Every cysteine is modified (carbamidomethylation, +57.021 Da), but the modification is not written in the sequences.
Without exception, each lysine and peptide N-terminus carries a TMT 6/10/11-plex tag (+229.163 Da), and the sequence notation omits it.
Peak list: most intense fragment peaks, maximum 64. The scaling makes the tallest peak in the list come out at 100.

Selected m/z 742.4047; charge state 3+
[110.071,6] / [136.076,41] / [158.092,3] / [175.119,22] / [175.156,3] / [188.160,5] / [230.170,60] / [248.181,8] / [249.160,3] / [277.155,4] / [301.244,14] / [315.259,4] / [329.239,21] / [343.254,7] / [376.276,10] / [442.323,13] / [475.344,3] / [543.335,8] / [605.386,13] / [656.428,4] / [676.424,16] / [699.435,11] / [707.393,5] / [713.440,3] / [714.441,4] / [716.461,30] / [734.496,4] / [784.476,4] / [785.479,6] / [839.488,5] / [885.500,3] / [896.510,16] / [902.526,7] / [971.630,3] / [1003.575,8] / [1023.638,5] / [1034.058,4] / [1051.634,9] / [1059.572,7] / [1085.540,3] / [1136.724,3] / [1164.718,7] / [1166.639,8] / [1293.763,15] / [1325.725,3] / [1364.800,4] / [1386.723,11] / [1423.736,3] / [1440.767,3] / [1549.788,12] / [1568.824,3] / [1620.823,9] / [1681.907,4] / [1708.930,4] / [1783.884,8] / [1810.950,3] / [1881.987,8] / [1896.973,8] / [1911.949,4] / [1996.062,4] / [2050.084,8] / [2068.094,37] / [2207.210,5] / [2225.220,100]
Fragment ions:
- y1 +R, 175.119
- y4 +PSK, 716.461
- y6 +GE, 902.526
- y7 +T, 1003.575
- y8 +Y, 1166.639
- y10 +GY, 1386.723
- y11 +Y, 1549.788
- y12 +A, 1620.823
- y13 +Y, 1783.884
- y14 +L, 1896.973
- b1 +V, 329.239
- b2 +L, 442.323
- b3 +Y, 605.386
- b4 +A, 676.424
- b5 +Y, 839.488
- b6 +G, 896.510
- b7 +Y, 1059.572
- y1-NH3, 158.092
- y4-NH3, 699.435
- y6-NH3, 885.500
- a1, 301.244
- internal LY-CO, 249.160
- internal LY, 277.155
- imm. Y, 136.076
- tag ion, 230.170
Hits: {"VLYAYGYYTGEPSKR": 0.99}
Chemical formula: C99[13C]8H159N21[15N]2O28 | Calculated mass: 2224.1934 Da | Mass error: -0.5 ppm | Bond coverage: 11 of 14 | Organism: Homo sapiens | Precursor neutral mass: 2224.192 Da | Order not shown by the fragments: G10-E11, P12-K14

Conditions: This sample is of Homo sapiens origin. Pilot study mapping proteome and phosphoproteome changes in Barrett's esophagus lesions versus paired adjacent normal squamous tissue and biopsies from non-Barrett's patients. Two cohorts of ten biopsies each (discovery, deeply fractionated; validation, shallow) were TMT-multiplexed, with phosphopeptide enrichment. Conditions of this sample: material: esophageal biopsy; multiplexed: Barrett's esophagus, paired adjacent normal and non-Barrett's control biopsies. Protease for the digest: trypsin. Acquisition was done on Q Exactive HF-X. Peaks come from MaxQuant's processed lists, in which most multiply charged fragments are given as 1+.